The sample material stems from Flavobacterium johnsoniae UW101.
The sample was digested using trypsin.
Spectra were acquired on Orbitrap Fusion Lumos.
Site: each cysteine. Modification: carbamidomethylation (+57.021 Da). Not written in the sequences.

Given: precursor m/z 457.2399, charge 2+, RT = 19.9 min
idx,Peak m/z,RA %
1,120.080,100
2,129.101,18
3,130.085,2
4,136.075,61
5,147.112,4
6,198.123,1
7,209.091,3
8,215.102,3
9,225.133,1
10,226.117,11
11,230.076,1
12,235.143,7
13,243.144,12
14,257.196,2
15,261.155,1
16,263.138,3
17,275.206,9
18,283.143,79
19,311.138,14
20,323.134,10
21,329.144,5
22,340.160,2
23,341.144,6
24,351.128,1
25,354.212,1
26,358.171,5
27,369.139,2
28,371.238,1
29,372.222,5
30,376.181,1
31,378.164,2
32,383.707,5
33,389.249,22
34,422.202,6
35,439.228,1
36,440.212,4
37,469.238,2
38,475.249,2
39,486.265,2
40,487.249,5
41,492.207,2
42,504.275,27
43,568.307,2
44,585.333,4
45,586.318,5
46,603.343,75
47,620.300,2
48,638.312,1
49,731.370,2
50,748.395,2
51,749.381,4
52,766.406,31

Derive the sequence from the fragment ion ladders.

At charge 2+, a precursor m/z of 457.2399 gives a neutral mass of 912.465 Da.

The y ladder begins at 19.018 (water plus a proton) and is read from the C-terminus:
y1 147.112: +128.094 = K
y2 275.206: +128.094 = K
y3 389.249: +114.043 = N
y4 504.275: +115.026 = D
y5 603.343: +99.068 = V
y6 766.406: +163.063 = Y
Intact peptide (MH+) less the final y ion: 147.07 = F

Record: peptide FYVDNKK, matched; mass 912.471 Da, calculated.

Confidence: secure, 99%
Peak labels: y1 147.112; y2 275.206; y3 389.249; y4 504.275; y5 603.343; y6 766.406; y6^2 383.707; b2 311.138; y1-H2O 129.101; y1-NH3 130.085; y2-H2O 257.196; y3-H2O 371.238; y3-NH3 372.222; y4-H2O 486.265; y4-NH3 487.249; y5-H2O 585.333; y5-NH3 586.318; y6-H2O 748.395; y6-NH3 749.381; a2 283.143; int VD 215.102; int DN 230.076; int YV-CO 235.143; int NK 243.144; int YV 263.138; int VDN 329.144; int DNK 358.171; int YVD 378.164; int YVDN 492.207; Imm-F 120.080; Imm-Y 136.075